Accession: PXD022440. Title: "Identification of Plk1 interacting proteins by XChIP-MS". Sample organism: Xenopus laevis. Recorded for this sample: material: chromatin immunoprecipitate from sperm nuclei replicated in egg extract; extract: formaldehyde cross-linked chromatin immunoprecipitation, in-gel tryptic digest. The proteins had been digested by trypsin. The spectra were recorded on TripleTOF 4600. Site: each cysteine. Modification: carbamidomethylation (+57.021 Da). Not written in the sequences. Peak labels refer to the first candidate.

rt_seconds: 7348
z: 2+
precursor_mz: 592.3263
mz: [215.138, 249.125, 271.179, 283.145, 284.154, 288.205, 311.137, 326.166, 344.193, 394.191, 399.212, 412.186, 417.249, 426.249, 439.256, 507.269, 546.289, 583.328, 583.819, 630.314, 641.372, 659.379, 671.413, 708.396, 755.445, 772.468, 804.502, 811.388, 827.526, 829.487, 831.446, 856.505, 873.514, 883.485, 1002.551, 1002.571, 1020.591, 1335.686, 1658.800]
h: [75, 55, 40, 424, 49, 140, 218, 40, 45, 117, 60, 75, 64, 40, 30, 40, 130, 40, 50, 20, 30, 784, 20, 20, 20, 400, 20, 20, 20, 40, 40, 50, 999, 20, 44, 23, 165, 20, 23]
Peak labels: y2 +LR 288.205 | y3 +E 417.249 | y4 +E 546.289 | y5 +I 659.379 | y6 +I 772.468 | y7 +T 873.514 | y8 +F 1020.591 | b2 +YF 311.137 | b3 +T 412.186 | y2-NH3 271.179 | y5-H2O 641.372 | y6-NH3 755.445 | y8-H2O 1002.571 | b4-H2O 507.269 | a2 283.145 | precursor-H2O++ 583.328 | precursor-NH3++ 583.819 | internal TI 215.138 | internal FT 249.125
Likeliest peptide: YFTIIEELR
ID confidence: 0.99
Calculated monoisotopic mass: 1182.6285 Da | Error: +8.1 ppm | Explained intensity: 84% | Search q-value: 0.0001